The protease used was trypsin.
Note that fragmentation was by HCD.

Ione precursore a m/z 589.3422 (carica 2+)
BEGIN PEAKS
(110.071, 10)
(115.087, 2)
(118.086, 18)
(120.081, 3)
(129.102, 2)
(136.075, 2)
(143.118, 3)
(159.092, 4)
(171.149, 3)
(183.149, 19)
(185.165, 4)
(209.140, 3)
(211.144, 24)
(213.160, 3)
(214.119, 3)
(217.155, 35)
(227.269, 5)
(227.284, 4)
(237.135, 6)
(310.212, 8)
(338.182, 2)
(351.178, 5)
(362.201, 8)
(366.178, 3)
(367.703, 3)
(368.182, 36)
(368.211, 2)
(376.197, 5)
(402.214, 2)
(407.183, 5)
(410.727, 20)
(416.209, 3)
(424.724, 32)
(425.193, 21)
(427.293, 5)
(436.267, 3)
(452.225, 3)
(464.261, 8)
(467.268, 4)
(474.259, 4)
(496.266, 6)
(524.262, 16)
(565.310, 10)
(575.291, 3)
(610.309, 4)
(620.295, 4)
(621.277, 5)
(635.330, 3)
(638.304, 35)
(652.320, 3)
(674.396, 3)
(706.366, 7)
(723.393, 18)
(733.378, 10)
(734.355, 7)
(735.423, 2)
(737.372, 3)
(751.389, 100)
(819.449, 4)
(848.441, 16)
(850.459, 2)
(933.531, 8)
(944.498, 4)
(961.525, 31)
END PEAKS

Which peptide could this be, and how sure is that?
1. WTHVNIPLVV (99%)

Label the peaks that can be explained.
118.086: y1
217.155: y2
427.293: y4
425.193: b3
524.262: b4
638.304: b5
751.389: b6
376.197: b6^2
848.441: b7
424.724: b7^2
961.525: b8
407.183: b3-18
620.295: b5-18
621.277: b5-17
733.378: b6-18
734.355: b6-17
416.209: b7-17^2
944.498: b8-17
496.266: a4
610.309: a5
723.393: a6
933.531: a8
183.149: int IP-28
185.165: int LV-28
209.140: int HV-28
211.144: int IP
213.160: int LV
214.119: int VN
237.135: int HV
310.212: int PLV
338.182: int THV
351.178: int HVN
452.225: int THVN
464.261: int HVNI
110.071: immonium H
159.092: immonium W

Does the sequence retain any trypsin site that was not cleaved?
No missed cleavages.

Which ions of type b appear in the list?
b3, b4, b5, b6, b7 and b8.

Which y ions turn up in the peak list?
y1, y2 and y4.

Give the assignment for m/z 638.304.
The peak at m/z 638.304 belongs to b5, i.e. the first 5 residues (WTHVN), charge 1+.